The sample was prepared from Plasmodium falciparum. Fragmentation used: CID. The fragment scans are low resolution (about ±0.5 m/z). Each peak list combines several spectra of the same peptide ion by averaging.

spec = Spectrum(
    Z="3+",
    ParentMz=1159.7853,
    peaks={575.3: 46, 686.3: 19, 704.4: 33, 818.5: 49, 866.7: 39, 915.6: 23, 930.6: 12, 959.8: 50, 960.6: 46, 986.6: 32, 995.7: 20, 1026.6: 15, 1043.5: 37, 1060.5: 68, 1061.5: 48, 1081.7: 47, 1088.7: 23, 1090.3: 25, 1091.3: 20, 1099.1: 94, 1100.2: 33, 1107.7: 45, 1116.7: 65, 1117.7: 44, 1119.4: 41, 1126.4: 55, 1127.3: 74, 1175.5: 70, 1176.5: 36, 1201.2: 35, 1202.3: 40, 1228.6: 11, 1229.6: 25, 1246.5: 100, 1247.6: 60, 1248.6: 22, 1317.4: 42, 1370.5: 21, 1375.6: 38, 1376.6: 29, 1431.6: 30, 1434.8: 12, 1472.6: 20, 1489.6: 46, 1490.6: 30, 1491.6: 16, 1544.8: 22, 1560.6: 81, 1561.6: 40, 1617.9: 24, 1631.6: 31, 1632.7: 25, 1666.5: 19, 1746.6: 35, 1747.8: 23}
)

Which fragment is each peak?
y5 (575.3), y6 (704.4), y7 (818.5), y9 (1060.5), y10 (1175.5), y11 (1246.5), y12 (1375.6), y13 (1489.6), y15^2+ (866.7), y21^2+ (1202.3), y28^2+ (1617.9), b12 (1431.6), b13 (1560.6), b14 (1631.6), b15 (1746.6), b19^2+ (1116.7), b29^2+ (1666.5), y6-H2O (686.3), y11-H2O (1228.6), y11-NH3 (1229.6), y17^2+ or y25^3+ (959.8), y23^2+ or b11 (1317.4), y9 13C (1061.5), y10 13C (1176.5), y11 13C (1247.6), y12 13C (1376.6), y13 13C (1490.6), b13 13C (1561.6), b14 13C (1632.7), b15 13C (1747.8)

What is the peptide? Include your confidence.
1) DQDDQKDDDNQNEADNQNEADNQNEGENQK [secure]

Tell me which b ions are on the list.
b12, b13, b14, b15, b19 and b29.

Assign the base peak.
The annotation at m/z 1246.5 is y11, which stands for the last 11 residues (ADNQNEGENQK), charge 1+.

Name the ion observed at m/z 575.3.
The annotation at m/z 575.3 is y5, which stands for the last 5 residues (GENQK), charge 1+.